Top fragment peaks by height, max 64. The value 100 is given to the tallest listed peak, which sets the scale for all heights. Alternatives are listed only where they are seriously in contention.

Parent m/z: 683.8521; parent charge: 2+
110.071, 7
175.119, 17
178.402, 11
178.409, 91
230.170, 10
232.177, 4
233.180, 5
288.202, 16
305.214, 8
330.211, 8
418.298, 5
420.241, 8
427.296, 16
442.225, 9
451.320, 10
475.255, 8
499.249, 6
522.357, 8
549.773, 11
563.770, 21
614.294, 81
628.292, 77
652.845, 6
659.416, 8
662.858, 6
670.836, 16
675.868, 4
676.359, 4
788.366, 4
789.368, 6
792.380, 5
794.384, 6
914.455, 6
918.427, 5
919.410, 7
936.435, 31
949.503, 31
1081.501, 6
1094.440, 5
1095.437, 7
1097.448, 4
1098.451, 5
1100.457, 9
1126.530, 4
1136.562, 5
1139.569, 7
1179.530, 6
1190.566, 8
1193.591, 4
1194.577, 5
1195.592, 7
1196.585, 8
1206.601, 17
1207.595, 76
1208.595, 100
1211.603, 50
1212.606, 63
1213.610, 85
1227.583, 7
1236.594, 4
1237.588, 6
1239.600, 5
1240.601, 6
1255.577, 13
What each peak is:
- 175.119: y1
- 288.202: y2
- 418.298: b1
- 305.214: intact tag
Rank 1: (+304.21)-LENEC(+57.02)EIR, probable, 90%
Molecular formula: C50[13C]7H96N14[15N]2O20S
Explained intensity: 4%
Source protein: Coiled-coil and C2 domain-containing protein 1B (CC2D1B, Q5T0F9)
Taxon: Homo sapiens
Order not fixed by the main ion series: E2-E6

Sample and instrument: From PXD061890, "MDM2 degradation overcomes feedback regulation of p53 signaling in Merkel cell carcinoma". Biological source: Homo sapiens. Protein cleavage by trypsin. Fragment spectra were generated by HCD and measured on Orbitrap Fusion Lumos.